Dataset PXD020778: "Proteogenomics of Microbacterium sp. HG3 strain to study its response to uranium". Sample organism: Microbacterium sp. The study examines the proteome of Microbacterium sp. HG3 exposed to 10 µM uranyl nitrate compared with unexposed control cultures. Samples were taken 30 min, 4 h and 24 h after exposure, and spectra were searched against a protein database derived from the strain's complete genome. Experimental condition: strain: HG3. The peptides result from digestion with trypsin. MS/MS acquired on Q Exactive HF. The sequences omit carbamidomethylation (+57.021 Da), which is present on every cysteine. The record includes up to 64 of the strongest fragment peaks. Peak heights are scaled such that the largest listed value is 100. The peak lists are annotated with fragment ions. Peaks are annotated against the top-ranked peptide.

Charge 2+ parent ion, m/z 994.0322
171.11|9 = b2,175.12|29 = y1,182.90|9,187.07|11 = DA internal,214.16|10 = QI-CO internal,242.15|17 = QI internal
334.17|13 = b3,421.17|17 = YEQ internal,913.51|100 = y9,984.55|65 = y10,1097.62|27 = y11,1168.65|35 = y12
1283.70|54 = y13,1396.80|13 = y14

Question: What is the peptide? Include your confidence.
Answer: VAYEQIDALAPSIADAALR 0.99